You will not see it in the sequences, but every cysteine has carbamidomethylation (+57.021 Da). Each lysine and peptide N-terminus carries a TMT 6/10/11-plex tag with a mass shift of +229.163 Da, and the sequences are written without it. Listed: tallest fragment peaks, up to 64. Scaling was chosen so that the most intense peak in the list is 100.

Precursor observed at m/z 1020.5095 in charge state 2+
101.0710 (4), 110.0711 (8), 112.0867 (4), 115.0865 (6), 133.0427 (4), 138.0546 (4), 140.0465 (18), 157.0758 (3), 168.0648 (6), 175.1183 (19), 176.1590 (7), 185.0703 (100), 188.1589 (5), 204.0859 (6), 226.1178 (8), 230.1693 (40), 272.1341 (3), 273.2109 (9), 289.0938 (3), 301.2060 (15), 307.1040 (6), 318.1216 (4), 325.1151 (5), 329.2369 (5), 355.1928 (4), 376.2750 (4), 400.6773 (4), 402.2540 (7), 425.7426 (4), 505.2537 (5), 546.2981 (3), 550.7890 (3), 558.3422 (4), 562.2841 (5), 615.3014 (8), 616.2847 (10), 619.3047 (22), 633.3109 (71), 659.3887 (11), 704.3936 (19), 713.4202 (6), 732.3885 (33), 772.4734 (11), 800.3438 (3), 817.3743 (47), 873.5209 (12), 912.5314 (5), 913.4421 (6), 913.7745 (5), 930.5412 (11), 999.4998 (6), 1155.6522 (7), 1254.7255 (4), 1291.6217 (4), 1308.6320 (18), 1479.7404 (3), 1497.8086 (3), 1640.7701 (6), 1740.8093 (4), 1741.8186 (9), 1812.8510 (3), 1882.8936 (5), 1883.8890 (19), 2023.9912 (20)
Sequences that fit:
- ATCGIPQTYCISGINR: near certain, 99%
Modifications: only the fixed ones | Precursor mass error: -4.2 ppm | Explained intensity: 28% | Cleavages seen: 7 of 15 | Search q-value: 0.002 | From protein: C2 domain-containing protein (NEMVEDRAFT_v1g148281, A7T6V1) | Residues whose order the peaks leave open: P6-I11, S12-N15
Fragment matches: [(101.0710, "imm. Q"), (112.0867, "imm. R-NH3"), (133.0427, "imm. C(cam)"), (175.1183, "y1"), (230.1693, "cleaved tag"), (272.1341, "y2-NH3"), (273.2109, "a1"), (301.2060, "b1"), (402.2540, "b2"), (546.2981, "y5"), (562.2841, "b3"), (619.3047, "b4"), (704.3936, "a5"), (732.3885, "b5"), (1308.6320, "y11")]

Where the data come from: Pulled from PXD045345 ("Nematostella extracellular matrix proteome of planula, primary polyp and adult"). Sample organism: Nematostella vectensis. Experimental condition: material: decellularized mesoglea (extracellular matrix). For digestion, trypsin was used. The instrument was Q Exactive.